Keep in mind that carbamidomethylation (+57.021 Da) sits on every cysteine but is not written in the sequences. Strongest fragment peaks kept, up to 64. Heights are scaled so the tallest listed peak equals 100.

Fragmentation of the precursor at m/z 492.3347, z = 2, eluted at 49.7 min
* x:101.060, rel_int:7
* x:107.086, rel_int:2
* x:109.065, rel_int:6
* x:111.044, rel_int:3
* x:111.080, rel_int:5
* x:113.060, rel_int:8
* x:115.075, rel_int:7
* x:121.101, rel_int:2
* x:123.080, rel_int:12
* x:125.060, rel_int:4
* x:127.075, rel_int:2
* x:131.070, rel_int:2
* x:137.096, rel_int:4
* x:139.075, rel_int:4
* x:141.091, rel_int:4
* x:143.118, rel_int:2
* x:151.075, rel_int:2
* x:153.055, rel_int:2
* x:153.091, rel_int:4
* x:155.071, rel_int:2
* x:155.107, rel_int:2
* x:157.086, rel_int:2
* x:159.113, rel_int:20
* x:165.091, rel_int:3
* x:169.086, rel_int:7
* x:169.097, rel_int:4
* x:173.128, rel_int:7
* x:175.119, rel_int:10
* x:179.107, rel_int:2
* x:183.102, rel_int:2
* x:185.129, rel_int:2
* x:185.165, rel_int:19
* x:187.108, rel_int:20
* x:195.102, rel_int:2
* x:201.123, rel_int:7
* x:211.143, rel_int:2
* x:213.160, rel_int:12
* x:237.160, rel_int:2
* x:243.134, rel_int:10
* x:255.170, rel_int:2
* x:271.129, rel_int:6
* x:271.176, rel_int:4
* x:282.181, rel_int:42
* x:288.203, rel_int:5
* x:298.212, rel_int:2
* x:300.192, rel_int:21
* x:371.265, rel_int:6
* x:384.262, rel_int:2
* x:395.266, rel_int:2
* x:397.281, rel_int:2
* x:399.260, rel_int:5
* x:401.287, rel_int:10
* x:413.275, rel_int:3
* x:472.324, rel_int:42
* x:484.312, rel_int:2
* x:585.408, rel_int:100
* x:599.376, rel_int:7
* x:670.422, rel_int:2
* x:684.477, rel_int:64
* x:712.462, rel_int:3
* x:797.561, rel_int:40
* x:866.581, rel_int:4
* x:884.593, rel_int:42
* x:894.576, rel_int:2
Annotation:
y1: 175.12
y2: 288.20
y3: 401.29
y4: 472.32
y5: 585.41
y6: 684.48
y7: 797.56
y8: 884.59
b2: 187.11
b3: 300.19
b4: 399.26
y2-NH3: 271.18
y3-NH3: 384.26
y8-H2O: 866.58
b2-H2O: 169.10
b3-H2O: 282.18
a2: 159.11
a4: 371.27
internal SL-CO: 173.13
internal LA: 185.13
internal LV-CO: 185.17
internal SL: 201.12
internal LV: 213.16
internal LAI: 298.21
internal LVLA: 397.28
internal SLVL: 413.28
Call: VSLVLAILR, very high, 99%
Chemical formula: C46H86N12O11 | Monoisotopic mass: 982.6539 Da | Explained intensity: 78% | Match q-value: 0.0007 | Observed mass: 982.655 Da

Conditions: The sample was digested using trypsin. The fragmentation method was HCD, and the measurements were made on Orbitrap Exploris 480.